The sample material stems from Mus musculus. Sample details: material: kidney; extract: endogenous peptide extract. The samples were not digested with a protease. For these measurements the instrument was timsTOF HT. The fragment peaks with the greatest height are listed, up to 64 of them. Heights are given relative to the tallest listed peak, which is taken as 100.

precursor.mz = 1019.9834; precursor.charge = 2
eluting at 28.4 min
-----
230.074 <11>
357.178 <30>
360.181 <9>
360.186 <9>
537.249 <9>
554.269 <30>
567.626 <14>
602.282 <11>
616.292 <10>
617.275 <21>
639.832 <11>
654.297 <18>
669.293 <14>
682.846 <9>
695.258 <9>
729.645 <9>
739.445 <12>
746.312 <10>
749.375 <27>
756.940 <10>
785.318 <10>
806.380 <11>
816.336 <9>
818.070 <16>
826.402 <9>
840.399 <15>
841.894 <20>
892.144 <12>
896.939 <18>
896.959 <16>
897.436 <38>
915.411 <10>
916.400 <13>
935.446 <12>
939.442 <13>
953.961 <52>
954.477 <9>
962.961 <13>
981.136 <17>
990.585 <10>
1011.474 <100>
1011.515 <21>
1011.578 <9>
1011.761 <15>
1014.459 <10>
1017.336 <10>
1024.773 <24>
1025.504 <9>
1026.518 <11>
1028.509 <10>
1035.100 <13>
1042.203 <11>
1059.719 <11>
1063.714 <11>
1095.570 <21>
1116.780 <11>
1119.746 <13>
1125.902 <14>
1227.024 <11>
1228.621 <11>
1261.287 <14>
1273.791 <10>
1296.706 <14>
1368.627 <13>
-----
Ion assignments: 230.074 is y2-NH3, 357.178 is b4, 360.186 is y3, 537.249 is y5-NH3, 554.269 is y5, 669.293 is y6, 806.380 is y15^2, 816.336 is b9, 840.399 is b17^2, 841.894 is y16^2, 896.939 is b18^2, 915.411 is b10, 953.961 is b19^2, 1011.474 is precursor-NH3^2, 1014.459 is b11, 1025.504 is y9
Peptide candidates:
  (ac)-AGSVADSDAVVKLDDGHLNN 0.99
Theoretical neutral mass: 2037.9603 Da
Mass error: -4.0 ppm
Share of listed intensity explained: 36%
Backbone bonds with an ion: 10 of 19
Observed mass: 2037.952 Da